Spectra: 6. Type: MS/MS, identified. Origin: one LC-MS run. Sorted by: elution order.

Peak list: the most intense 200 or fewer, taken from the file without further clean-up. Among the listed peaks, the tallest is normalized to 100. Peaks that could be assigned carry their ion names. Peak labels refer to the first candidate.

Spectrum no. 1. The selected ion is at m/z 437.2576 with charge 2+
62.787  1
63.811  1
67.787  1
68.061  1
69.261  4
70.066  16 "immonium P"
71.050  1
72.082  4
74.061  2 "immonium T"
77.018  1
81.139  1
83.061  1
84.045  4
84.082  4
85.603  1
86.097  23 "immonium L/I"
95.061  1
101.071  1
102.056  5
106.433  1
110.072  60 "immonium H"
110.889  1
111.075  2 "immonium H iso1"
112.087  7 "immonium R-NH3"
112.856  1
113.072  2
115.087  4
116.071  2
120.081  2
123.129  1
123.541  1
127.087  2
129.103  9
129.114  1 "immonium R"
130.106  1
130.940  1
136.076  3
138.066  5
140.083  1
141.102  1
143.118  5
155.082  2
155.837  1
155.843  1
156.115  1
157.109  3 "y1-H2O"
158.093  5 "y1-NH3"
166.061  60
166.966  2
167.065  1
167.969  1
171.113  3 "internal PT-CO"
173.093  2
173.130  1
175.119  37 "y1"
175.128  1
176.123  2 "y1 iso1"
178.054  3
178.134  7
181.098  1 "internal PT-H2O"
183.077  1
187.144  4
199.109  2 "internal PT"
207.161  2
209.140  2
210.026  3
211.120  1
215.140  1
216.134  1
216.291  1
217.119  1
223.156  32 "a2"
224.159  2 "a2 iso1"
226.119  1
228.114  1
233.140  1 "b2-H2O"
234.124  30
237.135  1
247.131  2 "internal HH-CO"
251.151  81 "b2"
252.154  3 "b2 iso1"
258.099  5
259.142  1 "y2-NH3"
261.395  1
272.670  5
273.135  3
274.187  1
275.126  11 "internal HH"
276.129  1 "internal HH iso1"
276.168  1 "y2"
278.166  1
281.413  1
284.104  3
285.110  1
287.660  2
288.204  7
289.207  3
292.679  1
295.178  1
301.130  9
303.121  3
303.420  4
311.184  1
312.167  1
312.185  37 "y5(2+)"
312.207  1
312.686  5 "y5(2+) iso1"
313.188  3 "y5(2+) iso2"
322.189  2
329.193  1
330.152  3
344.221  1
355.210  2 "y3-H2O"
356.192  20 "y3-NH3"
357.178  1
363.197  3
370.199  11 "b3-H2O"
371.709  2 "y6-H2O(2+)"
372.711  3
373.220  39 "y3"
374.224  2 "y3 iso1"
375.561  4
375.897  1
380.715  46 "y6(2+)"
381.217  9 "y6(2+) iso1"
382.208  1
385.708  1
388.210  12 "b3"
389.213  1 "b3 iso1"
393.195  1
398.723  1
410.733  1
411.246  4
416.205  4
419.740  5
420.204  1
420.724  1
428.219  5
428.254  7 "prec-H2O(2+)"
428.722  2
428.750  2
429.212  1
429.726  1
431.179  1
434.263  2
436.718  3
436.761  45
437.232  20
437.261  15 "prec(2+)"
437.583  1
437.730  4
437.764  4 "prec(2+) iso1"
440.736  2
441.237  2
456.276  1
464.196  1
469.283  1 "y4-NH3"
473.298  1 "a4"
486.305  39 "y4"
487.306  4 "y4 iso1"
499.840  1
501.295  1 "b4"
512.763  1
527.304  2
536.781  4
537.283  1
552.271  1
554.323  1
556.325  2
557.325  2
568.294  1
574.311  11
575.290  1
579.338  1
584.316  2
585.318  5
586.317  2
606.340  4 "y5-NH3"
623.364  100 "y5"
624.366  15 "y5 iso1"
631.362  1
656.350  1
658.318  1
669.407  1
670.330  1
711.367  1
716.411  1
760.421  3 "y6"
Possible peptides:
1) IHHLPTR [confident, 99%]

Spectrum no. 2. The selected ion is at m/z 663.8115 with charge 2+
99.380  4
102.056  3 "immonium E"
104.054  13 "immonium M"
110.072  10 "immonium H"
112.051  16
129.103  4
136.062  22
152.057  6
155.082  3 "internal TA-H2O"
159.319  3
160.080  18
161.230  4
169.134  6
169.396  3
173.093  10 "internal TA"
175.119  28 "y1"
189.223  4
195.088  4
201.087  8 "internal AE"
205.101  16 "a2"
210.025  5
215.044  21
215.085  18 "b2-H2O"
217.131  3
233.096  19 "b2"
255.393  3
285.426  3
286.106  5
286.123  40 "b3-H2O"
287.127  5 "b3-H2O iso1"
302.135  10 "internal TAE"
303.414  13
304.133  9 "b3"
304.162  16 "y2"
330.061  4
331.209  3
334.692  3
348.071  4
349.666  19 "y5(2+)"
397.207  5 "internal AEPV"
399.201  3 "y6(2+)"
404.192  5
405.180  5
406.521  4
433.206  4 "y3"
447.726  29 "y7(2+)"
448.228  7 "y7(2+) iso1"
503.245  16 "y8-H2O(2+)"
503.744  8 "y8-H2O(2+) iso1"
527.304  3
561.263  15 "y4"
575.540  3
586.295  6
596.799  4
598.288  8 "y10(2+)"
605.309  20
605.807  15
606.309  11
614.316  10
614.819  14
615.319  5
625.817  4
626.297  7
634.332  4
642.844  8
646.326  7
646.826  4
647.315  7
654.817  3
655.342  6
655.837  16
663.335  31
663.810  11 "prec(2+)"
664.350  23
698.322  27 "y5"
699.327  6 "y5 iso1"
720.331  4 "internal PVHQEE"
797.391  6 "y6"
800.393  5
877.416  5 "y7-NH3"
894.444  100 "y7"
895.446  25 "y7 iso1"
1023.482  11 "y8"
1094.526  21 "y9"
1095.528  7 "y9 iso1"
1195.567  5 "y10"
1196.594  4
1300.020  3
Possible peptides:
1) MTAEPVHQEER [confident, 99%]

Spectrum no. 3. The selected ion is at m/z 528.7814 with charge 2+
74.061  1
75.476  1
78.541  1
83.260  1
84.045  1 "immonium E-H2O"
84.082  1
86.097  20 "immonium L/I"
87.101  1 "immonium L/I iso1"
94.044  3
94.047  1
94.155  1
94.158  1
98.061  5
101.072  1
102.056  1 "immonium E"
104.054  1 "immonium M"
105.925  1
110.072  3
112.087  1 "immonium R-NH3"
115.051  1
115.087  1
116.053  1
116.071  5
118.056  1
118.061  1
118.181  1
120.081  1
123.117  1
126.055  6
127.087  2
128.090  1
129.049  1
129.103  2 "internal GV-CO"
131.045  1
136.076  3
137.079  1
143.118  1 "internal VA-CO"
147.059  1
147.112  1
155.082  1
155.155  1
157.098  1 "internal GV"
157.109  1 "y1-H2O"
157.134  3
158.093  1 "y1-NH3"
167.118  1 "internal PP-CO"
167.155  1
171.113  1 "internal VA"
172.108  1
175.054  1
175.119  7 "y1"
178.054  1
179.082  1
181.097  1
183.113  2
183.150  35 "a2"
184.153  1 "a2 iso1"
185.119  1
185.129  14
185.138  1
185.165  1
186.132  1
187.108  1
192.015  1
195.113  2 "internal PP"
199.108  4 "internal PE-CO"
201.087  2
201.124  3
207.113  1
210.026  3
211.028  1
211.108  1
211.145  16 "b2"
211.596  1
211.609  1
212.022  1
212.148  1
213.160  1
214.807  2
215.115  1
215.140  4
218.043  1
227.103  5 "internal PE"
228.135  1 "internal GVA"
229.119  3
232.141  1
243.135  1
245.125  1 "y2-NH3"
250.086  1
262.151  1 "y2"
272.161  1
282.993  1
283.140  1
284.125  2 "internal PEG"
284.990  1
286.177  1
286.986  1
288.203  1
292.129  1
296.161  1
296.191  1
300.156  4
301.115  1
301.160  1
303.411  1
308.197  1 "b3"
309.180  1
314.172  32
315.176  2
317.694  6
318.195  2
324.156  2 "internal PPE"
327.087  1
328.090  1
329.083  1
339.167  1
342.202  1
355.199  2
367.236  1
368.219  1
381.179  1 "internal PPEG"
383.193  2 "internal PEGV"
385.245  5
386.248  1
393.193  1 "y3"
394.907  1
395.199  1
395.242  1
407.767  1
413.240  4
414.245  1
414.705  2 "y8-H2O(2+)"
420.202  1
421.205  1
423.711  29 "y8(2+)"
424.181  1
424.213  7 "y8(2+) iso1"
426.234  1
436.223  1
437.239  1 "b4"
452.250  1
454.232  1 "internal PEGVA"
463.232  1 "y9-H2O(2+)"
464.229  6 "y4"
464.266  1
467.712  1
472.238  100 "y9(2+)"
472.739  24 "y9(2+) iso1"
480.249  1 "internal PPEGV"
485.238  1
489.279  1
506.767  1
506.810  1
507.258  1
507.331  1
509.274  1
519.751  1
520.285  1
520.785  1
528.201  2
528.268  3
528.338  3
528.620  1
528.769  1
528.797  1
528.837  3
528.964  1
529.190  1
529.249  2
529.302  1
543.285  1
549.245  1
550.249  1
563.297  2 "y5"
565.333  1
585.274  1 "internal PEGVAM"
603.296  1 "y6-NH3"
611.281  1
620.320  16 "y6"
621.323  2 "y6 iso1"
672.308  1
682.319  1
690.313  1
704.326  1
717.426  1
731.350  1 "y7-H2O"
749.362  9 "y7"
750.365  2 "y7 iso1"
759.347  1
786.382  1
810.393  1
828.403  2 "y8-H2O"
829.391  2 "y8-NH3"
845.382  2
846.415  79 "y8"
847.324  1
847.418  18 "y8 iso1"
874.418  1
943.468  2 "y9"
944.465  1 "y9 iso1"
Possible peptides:
1) LPPEGVAMSR [confident, 99%]

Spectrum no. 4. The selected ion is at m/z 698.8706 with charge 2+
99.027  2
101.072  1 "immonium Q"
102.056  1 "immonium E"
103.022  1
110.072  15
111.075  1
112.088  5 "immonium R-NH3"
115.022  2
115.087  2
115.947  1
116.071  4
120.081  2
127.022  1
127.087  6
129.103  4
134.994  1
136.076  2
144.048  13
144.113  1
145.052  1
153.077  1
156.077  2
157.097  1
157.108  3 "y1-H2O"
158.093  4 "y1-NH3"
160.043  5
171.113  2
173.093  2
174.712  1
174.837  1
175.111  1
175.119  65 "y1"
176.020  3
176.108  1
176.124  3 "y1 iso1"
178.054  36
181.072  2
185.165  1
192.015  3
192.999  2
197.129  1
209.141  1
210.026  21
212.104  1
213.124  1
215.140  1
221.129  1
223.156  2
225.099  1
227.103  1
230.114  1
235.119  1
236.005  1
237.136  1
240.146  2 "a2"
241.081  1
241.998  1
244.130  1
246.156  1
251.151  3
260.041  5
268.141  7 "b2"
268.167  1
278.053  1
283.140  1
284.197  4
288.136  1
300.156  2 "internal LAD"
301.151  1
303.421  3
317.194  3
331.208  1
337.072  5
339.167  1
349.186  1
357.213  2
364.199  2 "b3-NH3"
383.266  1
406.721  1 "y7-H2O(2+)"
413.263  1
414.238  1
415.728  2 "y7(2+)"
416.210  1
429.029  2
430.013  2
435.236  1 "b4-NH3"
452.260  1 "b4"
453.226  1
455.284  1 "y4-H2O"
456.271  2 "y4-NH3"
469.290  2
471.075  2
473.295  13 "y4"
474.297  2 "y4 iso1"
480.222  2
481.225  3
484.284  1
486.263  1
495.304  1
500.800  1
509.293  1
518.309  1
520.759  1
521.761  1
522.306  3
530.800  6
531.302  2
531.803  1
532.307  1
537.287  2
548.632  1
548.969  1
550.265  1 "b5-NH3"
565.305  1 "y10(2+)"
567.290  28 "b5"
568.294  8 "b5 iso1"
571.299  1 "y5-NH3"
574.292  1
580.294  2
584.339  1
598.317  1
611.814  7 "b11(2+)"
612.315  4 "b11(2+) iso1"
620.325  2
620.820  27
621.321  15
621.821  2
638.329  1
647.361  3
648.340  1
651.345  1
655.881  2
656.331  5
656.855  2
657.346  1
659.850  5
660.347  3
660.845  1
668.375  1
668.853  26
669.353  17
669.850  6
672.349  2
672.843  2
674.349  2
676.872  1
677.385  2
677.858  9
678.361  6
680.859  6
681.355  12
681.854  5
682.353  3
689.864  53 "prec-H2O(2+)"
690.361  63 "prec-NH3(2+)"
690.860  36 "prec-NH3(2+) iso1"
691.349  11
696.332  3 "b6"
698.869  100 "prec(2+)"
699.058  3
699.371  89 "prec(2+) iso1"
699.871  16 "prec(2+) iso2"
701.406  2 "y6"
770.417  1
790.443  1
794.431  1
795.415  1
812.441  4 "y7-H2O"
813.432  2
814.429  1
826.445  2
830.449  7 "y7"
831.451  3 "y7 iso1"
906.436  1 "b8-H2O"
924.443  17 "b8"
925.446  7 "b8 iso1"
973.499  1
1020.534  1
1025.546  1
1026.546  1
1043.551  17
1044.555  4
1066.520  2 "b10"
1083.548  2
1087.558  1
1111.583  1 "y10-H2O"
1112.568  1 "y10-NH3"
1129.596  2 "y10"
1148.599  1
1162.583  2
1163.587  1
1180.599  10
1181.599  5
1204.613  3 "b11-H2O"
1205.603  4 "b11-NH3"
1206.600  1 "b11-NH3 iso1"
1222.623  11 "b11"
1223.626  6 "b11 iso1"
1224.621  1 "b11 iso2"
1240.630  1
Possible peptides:
1) [-17.0265]-QRLADELDAARR [confident, 98%]

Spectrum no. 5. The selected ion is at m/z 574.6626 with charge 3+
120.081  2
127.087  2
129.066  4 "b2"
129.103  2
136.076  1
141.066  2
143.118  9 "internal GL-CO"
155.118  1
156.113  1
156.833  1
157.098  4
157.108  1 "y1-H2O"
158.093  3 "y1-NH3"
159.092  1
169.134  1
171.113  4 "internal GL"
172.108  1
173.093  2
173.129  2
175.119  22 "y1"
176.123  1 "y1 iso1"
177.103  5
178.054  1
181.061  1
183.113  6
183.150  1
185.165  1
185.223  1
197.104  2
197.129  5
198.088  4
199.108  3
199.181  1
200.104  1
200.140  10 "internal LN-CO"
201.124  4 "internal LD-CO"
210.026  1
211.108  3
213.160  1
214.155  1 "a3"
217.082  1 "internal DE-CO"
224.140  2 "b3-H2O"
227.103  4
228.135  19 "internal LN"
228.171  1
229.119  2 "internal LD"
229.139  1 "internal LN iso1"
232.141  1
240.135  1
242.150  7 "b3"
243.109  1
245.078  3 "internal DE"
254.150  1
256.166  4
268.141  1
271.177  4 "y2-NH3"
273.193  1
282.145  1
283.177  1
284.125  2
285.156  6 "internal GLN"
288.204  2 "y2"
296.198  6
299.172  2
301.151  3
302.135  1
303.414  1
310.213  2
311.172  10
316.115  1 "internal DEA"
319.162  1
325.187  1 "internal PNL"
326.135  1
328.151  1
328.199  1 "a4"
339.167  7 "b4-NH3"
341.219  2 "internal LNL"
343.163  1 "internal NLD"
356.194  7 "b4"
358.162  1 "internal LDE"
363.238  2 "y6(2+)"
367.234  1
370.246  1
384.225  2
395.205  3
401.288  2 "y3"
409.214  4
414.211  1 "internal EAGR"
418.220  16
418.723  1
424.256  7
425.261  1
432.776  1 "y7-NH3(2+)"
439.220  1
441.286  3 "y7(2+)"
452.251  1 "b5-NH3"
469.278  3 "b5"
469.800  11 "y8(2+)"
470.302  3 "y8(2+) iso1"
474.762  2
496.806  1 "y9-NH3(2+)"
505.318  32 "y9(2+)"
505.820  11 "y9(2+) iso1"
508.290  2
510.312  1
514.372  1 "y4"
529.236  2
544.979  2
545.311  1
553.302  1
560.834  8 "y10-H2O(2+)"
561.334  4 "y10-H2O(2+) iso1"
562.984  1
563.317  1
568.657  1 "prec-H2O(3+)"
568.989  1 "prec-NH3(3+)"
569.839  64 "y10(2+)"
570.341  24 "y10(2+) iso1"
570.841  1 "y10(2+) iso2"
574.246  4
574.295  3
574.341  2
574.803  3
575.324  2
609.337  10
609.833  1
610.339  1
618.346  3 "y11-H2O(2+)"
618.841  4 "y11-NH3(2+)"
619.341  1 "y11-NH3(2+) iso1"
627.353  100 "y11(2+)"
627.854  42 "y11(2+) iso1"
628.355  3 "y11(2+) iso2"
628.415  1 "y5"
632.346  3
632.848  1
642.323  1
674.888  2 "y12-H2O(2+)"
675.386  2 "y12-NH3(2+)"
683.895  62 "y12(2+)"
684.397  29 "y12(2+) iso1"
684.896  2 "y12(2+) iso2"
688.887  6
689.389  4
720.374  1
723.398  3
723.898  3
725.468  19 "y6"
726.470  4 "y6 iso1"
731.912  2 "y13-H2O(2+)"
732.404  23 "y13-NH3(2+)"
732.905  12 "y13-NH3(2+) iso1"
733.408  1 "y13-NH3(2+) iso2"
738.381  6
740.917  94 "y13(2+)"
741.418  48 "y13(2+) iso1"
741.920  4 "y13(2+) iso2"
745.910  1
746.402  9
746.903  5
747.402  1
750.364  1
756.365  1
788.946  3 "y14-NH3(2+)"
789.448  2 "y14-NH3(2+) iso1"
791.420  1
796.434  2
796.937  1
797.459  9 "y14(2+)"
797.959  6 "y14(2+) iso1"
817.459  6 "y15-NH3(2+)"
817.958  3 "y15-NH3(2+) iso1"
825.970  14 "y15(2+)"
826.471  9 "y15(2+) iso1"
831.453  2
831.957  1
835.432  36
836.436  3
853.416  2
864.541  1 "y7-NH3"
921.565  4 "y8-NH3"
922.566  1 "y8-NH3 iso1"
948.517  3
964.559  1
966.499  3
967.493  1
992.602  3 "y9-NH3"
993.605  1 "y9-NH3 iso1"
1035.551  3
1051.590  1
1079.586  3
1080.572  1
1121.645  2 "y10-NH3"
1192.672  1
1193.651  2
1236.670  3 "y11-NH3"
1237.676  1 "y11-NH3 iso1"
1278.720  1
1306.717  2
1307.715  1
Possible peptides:
1) AGLNLDEAGRPNLILR [confident, 99%]

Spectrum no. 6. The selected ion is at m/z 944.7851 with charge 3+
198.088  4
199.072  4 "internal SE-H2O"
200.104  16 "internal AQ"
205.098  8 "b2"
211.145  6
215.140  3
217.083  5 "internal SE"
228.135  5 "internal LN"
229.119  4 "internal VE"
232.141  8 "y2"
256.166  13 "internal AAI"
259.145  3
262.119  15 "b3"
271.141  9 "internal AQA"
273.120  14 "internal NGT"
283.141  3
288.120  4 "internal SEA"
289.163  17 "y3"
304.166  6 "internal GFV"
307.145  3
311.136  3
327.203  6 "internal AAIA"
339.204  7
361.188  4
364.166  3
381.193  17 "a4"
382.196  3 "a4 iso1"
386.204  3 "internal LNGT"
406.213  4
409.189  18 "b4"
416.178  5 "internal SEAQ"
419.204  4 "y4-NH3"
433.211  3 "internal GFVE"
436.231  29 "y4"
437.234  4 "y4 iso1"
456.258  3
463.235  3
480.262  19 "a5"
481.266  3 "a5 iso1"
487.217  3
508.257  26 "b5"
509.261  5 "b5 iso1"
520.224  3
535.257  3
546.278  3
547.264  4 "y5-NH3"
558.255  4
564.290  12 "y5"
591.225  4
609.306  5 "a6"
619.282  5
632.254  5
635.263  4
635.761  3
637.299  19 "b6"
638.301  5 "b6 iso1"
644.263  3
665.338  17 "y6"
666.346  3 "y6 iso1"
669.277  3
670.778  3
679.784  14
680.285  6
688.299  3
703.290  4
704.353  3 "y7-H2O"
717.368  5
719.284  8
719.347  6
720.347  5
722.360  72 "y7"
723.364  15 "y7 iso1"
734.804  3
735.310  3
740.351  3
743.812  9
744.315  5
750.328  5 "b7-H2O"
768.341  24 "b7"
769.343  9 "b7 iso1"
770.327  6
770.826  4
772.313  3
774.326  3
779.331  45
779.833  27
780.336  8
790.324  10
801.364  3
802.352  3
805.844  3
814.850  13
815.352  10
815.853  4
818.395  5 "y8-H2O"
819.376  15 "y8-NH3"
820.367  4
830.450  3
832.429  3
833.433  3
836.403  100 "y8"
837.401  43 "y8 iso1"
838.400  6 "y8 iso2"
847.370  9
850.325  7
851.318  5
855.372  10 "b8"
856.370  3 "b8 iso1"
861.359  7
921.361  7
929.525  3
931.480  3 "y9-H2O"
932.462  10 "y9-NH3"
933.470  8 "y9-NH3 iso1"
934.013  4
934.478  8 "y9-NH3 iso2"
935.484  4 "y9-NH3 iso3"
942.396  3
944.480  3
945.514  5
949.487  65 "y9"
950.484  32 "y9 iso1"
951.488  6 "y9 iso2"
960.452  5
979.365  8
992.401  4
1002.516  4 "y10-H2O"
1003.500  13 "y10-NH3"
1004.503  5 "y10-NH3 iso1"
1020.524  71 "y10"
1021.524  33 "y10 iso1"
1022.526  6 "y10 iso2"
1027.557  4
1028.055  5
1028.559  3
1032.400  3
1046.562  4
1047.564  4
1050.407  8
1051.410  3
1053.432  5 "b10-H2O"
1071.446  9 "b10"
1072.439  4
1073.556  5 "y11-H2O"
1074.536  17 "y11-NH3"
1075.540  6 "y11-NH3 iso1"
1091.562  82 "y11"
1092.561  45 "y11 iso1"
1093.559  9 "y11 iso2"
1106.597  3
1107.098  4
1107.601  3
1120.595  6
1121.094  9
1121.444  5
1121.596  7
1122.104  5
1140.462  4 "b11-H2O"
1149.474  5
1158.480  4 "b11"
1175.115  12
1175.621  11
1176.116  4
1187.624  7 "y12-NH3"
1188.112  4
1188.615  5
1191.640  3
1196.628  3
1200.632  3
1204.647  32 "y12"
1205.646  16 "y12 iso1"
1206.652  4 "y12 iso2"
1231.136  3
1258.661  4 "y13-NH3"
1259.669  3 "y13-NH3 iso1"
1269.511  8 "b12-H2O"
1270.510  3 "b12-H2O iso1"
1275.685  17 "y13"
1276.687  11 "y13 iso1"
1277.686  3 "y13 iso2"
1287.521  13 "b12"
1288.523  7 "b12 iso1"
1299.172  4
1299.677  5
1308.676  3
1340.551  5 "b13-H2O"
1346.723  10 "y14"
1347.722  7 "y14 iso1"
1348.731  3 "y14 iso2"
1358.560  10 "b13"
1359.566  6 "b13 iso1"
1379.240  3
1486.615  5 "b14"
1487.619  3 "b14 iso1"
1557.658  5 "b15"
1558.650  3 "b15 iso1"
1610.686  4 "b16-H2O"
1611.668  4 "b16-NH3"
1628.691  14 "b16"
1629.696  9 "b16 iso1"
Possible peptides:
1) GFGFVEMSSESEAQAAIAALNGTQFGGR [confident, 99%]

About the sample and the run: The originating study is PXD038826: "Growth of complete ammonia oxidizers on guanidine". The sample was prepared from Candidatus Nitrospira inopinata. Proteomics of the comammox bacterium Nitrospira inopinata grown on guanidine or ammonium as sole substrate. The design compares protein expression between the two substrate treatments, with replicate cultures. Cleaved with trypsin. Run on Q Exactive HF, fragmented with HCD.